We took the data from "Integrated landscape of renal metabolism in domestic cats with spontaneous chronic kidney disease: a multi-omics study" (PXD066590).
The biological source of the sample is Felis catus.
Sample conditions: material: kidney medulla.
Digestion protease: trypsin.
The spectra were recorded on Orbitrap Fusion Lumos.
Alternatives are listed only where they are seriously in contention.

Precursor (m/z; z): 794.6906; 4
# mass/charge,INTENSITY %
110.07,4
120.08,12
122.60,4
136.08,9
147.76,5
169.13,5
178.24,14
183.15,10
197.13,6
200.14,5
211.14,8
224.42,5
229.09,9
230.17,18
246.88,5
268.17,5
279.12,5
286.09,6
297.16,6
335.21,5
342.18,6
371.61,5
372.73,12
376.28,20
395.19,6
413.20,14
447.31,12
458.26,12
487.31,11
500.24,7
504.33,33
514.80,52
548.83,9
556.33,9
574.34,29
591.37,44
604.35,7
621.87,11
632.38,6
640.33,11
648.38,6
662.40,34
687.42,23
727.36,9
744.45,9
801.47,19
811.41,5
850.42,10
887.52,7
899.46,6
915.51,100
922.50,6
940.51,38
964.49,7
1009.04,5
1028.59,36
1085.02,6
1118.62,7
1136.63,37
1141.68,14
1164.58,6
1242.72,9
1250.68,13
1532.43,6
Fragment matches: 376.28 is y1 +K(+229.16), 447.31 is y2 +A, 504.33 is y3 +G, 591.37 is y4 +S, 662.40 is y5 +A, 940.51 is y7 +FM, 1136.63 is y9 +PV, 1250.68 is y10 +N, 487.31 is b3 +(+229.16)-SVA, 574.34 is b4 +S, 687.42 is b5 +I, 744.45 is b6 +G, 801.47 is b7 +G, 915.51 is b8 +N, 1028.59 is b9 +I, 1141.68 is b10 +I, 1242.72 is b11 +T, 922.50 is y7-H2O, 1118.62 is y9-H2O, 1009.04 is y18-H2O++, 556.33 is b4-H2O, 887.52 is a8, 169.13 is int(PV-CO), 183.15 is int(PI-CO), 197.13 is int(PV), 211.14 is int(PI), 229.09 is int(GGN), 279.12 is int(FM), 342.18 is int(IGGN), 413.20 is int(PISD), 640.33 is int(PISDLN), 120.08 is F immonium, 230.17 is tag ion
Putative peptide: (+229.16)-SVASIGGNIITASPISDLNPVFMASGAK(+229.16)
Assignment confidence: firm, 99%
Mods: a TMT 6/10/11-plex tag on the N-terminus and a TMT 6/10/11-plex tag on K28
Molecular formula: C135[13C]8H237N33[15N]2O43S
Theoretical neutral mass: 3174.7364 Da
Matched intensity: 70%
Observed mass: 3174.733 Da